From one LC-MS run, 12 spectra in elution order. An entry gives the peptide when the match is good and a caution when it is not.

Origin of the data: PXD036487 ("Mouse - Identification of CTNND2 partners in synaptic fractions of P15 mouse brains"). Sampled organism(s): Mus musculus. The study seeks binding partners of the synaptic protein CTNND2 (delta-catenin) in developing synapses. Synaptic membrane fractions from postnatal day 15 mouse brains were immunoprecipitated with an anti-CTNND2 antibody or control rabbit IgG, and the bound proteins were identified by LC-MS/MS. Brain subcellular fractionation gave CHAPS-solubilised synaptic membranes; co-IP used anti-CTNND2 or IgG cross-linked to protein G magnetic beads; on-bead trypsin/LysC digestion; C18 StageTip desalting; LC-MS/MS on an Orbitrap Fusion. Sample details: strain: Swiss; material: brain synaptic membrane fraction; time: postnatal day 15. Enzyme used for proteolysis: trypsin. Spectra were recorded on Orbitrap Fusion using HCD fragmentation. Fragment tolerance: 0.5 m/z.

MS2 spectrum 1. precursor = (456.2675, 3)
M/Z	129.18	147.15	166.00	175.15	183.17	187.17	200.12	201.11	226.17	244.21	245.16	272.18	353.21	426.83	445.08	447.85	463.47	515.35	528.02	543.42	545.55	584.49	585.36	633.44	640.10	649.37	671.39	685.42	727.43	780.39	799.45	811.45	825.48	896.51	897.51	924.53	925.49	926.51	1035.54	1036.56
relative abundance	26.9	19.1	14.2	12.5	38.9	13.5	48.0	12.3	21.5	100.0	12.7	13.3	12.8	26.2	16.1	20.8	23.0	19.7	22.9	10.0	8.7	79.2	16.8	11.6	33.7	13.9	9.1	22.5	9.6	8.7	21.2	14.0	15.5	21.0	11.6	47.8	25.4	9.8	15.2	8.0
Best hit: AQLEVRPVMVPK
Conf.: very likely, 85%
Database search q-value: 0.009
Precursor neutral mass: 1365.781 Da
Identified fragments: 147.15 [y1]; 244.21 [y2]; 463.47 [y8(2+)]; 528.02 [y9(2+)]; 584.49 [y10(2+)]; 200.12 [b2]; 129.18 [y1-H2O]; 226.17 [y2-H2O]; 183.17 [b2-NH3]

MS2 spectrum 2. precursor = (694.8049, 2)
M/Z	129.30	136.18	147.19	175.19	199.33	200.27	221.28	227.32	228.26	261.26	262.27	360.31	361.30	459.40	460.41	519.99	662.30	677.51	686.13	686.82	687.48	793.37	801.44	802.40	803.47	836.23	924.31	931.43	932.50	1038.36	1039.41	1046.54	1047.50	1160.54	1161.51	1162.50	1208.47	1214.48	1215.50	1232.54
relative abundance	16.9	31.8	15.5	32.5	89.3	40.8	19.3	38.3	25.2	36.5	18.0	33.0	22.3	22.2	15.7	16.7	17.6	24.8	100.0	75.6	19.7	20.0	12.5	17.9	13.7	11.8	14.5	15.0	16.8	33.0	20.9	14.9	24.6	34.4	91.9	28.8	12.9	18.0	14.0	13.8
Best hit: INNNEDNDGDLR
Conf.: long shot, 25%
Precursor neutral mass: 1387.595 Da
Identified fragments: 175.19 [y1]; 1047.50 [y9]; 1161.51 [y10]; 1214.48 [b11]; 686.13 [precursor-H2O(2+)]; 1162.50 [y10+i]; 1215.50 [b11+i]

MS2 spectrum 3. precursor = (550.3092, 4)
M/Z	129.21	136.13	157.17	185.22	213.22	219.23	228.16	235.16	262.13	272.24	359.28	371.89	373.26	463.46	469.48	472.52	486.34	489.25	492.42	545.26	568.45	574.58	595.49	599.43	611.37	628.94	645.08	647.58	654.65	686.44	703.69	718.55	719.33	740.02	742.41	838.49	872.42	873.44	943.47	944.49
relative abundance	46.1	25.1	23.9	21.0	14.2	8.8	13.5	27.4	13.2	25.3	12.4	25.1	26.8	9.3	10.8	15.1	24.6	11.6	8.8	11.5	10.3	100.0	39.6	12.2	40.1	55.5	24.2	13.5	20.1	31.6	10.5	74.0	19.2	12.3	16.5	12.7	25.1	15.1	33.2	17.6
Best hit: no reliable match
Precursor neutral mass: 2197.208 Da

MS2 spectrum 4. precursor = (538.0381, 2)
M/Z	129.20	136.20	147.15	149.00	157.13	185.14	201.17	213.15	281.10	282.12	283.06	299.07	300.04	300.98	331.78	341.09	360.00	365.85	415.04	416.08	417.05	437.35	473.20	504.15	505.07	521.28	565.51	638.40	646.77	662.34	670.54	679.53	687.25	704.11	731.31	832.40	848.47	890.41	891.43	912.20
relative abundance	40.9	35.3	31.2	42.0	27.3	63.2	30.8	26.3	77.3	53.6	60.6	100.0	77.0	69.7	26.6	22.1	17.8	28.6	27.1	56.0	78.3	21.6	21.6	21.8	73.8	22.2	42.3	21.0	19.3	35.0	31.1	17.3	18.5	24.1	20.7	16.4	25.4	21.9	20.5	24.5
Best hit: none found
Precursor neutral mass: 1074.062 Da

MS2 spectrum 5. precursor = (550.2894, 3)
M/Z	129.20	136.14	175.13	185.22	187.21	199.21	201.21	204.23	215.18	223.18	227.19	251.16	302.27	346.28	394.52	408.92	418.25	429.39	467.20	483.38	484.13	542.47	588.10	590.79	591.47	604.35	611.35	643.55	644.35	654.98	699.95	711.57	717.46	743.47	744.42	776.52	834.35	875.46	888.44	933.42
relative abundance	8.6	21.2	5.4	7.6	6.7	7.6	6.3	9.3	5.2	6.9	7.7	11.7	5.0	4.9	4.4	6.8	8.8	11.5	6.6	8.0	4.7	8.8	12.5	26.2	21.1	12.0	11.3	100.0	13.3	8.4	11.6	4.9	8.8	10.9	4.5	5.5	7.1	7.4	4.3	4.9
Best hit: YSIPEELDRGSVVGK
Conf.: very likely, 90%
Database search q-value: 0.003
Precursor neutral mass: 1647.846 Da
Identified fragments: 204.23 [y2]; 643.55 [y12(2+)]; 429.39 [y12(3+)]; 699.95 [y13(2+)]; 467.20 [y13(3+)]; 251.16 [b2]; 187.21 [y2-NH3]; 346.28 [b3-H2O]; 223.18 [a2]; 136.14 [Y immonium]

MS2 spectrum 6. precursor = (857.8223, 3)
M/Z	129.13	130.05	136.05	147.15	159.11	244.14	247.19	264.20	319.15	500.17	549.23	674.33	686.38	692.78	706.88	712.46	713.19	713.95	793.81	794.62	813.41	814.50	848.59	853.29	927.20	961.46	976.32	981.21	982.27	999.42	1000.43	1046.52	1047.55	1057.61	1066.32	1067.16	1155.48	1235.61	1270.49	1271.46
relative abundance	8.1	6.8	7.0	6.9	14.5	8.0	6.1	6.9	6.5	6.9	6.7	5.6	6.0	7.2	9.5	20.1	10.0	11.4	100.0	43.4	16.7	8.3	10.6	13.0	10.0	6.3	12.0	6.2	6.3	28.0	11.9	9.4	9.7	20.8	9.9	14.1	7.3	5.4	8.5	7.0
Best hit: LGPPLPLLPTPVGYRKVQAAAGCPR
Conf.: toss-up, 45%
Precursor neutral mass: 2570.445 Da
Identified fragments: 1047.55 [y20(2+)]; 793.81 [b24-H2O(3+)]; 136.05 [Y immonium]

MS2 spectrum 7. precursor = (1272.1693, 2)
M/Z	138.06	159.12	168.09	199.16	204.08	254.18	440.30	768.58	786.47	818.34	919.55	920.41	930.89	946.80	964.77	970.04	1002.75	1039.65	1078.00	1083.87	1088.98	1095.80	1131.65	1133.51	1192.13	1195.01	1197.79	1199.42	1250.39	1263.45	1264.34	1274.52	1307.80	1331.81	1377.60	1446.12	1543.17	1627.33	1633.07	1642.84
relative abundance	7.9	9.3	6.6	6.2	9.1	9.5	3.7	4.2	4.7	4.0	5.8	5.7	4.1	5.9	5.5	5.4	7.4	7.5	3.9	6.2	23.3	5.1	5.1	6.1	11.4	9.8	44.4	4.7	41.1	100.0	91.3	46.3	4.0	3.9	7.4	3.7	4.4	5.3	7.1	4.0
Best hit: RPLGNFTPPPTYAETLSTAPVASR
Conf.: very likely, 90%
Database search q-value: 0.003
Precursor neutral mass: 2542.324 Da
Identified fragments: 1002.75 [y10]; 1131.65 [y11]; 1088.98 [y21(2+)]; 254.18 [b2]; 786.47 [b7]; 768.58 [b7-H2O]; 1263.45 [precursor-H2O(2+)]

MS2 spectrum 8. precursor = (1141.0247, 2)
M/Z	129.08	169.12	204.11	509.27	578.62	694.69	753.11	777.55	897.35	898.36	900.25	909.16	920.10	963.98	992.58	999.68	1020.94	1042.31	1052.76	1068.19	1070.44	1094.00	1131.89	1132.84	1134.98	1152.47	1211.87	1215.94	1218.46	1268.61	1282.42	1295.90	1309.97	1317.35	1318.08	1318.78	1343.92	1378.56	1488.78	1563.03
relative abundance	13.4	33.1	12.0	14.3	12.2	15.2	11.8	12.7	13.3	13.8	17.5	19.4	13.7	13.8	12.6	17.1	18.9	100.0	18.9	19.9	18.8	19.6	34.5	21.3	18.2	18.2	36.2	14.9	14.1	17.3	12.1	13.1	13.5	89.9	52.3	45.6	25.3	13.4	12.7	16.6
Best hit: unassigned
Precursor neutral mass: 2280.035 Da

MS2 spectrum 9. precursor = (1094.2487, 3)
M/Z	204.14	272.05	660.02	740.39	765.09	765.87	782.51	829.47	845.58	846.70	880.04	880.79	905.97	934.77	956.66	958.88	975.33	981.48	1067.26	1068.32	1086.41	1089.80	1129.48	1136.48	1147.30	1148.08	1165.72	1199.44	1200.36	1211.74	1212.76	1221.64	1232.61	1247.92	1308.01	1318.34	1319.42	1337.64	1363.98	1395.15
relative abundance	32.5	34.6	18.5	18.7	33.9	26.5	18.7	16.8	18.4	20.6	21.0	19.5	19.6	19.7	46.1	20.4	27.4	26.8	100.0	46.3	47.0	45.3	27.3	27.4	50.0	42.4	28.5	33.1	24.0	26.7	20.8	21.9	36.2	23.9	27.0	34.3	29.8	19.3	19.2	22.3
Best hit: no peptide assigned
Precursor neutral mass: 3279.724 Da

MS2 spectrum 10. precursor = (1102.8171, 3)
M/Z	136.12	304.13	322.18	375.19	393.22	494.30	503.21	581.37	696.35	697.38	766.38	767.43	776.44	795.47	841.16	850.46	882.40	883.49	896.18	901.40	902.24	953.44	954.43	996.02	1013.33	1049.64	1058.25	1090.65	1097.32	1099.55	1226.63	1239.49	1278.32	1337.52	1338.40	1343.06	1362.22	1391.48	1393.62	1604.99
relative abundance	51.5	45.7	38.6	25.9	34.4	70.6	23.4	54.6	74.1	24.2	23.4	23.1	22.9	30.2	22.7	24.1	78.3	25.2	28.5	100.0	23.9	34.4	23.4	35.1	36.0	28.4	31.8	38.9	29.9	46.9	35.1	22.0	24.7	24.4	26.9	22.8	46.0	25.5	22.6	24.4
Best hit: no confident match
Precursor neutral mass: 3305.429 Da

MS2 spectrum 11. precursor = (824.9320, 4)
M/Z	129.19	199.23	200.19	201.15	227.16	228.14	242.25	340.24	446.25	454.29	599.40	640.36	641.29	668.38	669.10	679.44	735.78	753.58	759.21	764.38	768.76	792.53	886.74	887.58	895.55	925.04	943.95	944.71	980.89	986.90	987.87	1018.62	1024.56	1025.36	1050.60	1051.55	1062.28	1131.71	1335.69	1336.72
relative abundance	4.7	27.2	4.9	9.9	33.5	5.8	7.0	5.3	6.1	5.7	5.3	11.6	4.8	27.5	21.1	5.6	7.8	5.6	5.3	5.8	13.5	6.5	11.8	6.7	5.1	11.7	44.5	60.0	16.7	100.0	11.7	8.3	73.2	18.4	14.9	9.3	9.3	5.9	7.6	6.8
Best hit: LLIQGDSSGRLNIWNIADIAEKQEADEGLK
Conf.: very likely, 90%
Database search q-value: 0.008
Precursor neutral mass: 3295.699 Da
Identified fragments: 446.25 [y4]; 759.21 [y14(2+)]; 886.74 [y24(3+)]; 925.04 [y25(3+)]; 943.95 [y26(3+)]; 986.90 [y27(3+)]; 1024.56 [y28(3+)]; 1062.28 [y29(3+)]; 227.16 [b2]; 340.24 [b3]; 640.36 [b6]; 129.19 [y1-H2O]; 242.25 [y2-H2O]; 1131.71 [b21-H2O(2+)]; 199.23 [a2]; 1018.62 [y28-H2O(3+) or y28-NH3(3+)]; 641.29 [b6+i]

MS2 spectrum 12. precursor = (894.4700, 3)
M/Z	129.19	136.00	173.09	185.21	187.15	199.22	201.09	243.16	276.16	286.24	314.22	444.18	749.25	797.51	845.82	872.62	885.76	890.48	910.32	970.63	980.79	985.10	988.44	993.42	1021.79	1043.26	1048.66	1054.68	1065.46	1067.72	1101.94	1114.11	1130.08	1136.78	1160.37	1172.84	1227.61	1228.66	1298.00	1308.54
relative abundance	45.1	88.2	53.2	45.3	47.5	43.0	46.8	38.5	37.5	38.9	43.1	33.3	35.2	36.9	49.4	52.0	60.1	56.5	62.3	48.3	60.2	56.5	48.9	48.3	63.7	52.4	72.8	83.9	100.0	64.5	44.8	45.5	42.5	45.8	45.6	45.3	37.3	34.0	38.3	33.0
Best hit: none found
Precursor neutral mass: 2680.388 Da